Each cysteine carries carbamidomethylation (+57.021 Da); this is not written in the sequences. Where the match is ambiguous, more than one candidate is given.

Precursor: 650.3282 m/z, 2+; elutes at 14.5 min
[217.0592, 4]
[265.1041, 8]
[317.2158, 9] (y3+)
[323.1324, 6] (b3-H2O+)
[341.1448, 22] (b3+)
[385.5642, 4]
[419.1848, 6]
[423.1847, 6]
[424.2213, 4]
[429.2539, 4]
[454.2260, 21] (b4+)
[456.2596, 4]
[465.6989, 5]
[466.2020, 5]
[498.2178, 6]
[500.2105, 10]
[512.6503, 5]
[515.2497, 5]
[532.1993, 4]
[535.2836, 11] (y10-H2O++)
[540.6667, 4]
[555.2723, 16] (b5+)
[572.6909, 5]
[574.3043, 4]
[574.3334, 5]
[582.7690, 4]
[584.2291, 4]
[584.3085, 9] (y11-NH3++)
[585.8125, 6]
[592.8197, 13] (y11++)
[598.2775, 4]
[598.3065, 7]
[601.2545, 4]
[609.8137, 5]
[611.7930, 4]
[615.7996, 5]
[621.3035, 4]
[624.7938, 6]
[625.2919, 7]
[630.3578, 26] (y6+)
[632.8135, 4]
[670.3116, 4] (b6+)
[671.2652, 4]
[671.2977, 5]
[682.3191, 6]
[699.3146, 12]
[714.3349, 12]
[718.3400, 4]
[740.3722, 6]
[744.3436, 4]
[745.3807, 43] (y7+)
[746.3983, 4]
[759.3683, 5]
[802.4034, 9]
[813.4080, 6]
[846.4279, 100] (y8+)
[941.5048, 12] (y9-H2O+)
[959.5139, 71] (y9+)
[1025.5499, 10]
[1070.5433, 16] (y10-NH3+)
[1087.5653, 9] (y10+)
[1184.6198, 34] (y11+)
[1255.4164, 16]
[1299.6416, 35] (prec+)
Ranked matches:
#1 DPQLTDGQQAVK 99%
PTMs: none; Chemical formula: C54H90N16O21; Calculated mass: 1298.6466 Da; Precursor mass error: -3.7 ppm; Intensity explained: 63%; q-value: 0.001; Neutral mass: 1298.642 Da

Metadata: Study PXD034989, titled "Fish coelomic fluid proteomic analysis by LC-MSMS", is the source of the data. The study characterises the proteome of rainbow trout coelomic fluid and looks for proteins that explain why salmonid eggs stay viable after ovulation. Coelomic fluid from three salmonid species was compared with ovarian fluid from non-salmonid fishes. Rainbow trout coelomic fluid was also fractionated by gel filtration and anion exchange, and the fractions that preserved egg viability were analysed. Digest: trypsin. Instrument of acquisition: timsTOF Pro.